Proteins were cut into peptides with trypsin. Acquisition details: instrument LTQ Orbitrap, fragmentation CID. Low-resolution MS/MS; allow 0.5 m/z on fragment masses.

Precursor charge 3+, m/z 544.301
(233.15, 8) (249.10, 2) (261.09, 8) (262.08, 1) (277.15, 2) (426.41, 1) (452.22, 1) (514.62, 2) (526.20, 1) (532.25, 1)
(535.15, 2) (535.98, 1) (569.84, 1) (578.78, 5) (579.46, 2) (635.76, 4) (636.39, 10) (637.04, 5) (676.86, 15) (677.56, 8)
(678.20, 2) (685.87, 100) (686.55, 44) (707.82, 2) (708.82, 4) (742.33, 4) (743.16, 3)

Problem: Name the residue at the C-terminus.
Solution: The residue is lysine (K).

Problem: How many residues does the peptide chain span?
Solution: Number of residues: 14.

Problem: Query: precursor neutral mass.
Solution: Applying (m/z − 1.00728) × 3 yields 1629.881 Da.

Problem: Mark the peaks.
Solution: 514.62 [y(9)++] | 578.78 [y(10)++ +E] | 636.39 [y(11)++ +D] | 685.87 [y(12)++ +V] | 742.33 [y(13)++ +L] | 233.15 [a(2)] | 676.86 [b(12)++ or y(12)-H2O++]

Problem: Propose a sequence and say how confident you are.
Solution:
1) FLVDESPK(+4.03)IGDFQK(+4.03): 0.99

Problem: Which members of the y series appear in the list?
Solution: y9, y10, y11, y12 and y13.